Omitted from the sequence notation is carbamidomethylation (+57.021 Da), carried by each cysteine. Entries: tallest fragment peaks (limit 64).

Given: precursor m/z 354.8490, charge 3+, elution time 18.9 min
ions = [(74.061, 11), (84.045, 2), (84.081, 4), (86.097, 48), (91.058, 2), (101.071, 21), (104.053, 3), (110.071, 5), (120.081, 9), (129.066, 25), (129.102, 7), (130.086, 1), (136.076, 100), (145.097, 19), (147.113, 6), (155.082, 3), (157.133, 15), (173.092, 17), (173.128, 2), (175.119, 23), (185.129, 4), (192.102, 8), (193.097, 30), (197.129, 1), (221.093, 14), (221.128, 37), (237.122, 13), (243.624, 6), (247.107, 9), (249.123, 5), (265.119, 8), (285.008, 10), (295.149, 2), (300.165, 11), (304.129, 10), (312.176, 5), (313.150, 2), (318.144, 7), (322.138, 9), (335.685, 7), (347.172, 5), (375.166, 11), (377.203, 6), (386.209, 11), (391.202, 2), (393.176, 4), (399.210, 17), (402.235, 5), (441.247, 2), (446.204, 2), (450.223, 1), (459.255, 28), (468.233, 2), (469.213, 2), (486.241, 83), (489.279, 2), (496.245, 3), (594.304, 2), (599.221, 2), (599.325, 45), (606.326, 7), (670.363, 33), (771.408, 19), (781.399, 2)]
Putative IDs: {"AGYTAISSHR": 0.99}
Modified residues: none
Molecular formula: C45H71N15O15
Matched intensity: 80%
Bond coverage: 9 of 9
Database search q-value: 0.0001
Fragment matches:
T immonium: 74.061
L/I immonium: 86.097
a2: 101.071
H immonium: 110.071
b2: 129.066
Y immonium: 136.076
internal TA-CO: 145.097
internal TA-H2O: 155.082
internal AI-CO: 157.133
internal TA: 173.092
y1: 175.119
internal AI: 185.129
internal GY-CO: 193.097
internal GY: 221.093
internal YT-CO: 237.122
y4++: 243.624
internal YT-H2O: 247.107
internal YT: 265.119
y2-NH3: 295.149
y5++: 300.165
internal GYT-H2O: 304.129
y2: 312.176
internal GYT: 322.138
y6++: 335.685
b4-H2O: 375.166
y7-H2O++: 377.203
y7++: 386.209
b4: 393.176
y3: 399.210
b5-H2O: 446.204
y4-H2O: 468.233
y4-NH3: 469.213
y4: 486.241
y9++: 496.245
y5: 599.325
y6: 670.363
y7: 771.408

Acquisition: Protein digestion was performed with trypsin.